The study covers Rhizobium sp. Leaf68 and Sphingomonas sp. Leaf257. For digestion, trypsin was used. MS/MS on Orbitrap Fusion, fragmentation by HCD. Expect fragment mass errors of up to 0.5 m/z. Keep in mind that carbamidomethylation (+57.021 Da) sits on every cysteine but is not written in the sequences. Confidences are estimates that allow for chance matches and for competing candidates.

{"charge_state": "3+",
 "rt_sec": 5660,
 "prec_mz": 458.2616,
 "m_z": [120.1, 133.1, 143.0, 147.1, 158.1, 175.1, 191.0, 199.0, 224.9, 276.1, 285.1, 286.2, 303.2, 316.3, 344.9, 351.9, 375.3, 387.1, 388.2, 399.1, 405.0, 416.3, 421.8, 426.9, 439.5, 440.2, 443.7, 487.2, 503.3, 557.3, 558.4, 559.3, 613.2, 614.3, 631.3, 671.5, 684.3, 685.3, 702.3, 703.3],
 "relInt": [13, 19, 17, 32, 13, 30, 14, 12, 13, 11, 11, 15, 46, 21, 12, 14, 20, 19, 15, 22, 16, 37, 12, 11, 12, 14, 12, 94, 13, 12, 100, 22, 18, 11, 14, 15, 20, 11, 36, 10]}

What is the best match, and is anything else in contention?
1. QGFAVAGALAALGAR | 99%

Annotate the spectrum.
120.1 [immonium F]; 158.1 [a(2) or y(1)-17]; 175.1 [y(1)]; 286.2 [y(3)-17]; 303.2 [y(3)]; 316.3 [b(7)(2+)]; 351.9 [b(8)(2+)]; 387.1 [b(4)-17]; 416.3 [y(4)]; 443.7 [b(10)(2+)]; 487.2 [y(5)]; 503.3 [b(5)]; 557.3 [b(6)-17]; 558.4 [y(6)]; 559.3 [y(6) iso1]; 631.3 [b(7)]; 671.5 [y(7)]; 684.3 [b(8)-18]; 685.3 [b(8)-18 iso1]; 702.3 [b(8)]; 703.3 [b(8) iso1]

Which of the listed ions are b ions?
b5, b7, b8 and b10.

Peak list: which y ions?
y1, y3, y4, y5, y6 and y7.